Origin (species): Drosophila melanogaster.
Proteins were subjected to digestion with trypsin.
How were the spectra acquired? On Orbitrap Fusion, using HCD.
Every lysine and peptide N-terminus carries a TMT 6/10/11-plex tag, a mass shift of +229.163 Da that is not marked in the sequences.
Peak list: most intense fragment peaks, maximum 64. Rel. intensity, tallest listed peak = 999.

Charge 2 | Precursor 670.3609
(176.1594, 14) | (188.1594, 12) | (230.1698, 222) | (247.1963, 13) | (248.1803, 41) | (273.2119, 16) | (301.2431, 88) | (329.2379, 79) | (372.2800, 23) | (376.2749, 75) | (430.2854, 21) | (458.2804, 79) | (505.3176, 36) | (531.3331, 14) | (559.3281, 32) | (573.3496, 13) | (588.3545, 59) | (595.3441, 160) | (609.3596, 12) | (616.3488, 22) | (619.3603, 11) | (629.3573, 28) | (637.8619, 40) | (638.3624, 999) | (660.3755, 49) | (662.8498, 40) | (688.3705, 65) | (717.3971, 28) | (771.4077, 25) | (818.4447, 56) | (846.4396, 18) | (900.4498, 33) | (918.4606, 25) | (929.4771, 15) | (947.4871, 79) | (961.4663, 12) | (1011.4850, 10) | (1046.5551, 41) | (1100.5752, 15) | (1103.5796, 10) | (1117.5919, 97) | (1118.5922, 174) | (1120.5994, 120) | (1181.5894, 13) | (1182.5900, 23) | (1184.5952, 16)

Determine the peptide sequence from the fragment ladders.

Precursor m/z 670.3609 at 2+ works out to 1338.707 Da neutral mass.

Beginning at water plus a proton (19.018), read the y ions from the C-terminus:
y1 376.2749: +357.2571 = K(+229.16)
y2 505.3176: +129.0427 = E
y ion 1011.4850: +506.1674 = residues left unassigned
Whole peptide (MH+) minus the last y ion: 328.23 = V with the terminal +229.16

b series, N-terminal end first, starting from the mass of a proton (1.007):
b1 329.2379: +328.2306 = V with the terminal +229.16
b2 458.2804: +129.0425 = E
b3 559.3281: +101.0477 = T
b4 688.3705: +129.0424 = E
(MH+ - H2O) less the final b ion: 633.33 = residues left unassigned

Between the cleavages of b 688.3705 and y 505.3176, by the precursor mass: 147.03 = M(+15.99)

The match is VETEM[+15.9949]EK (calculated mass 1338.711 Da).

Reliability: near certain, 99%
Peak identities:
230.1698	cleaved tag
301.2431	a1
329.2379	b1
376.2749	y1
430.2854	a2
458.2804	b2
505.3176	y2
531.3331	a3
559.3281	b3
588.3545	y3-64
638.3624	parent-64(2+)
660.3755	a4
688.3705	b4
717.3971	y4-64
771.4077	b5-64
818.4447	y5-64
900.4498	b6-64
947.4871	y6-64
1011.4850	y6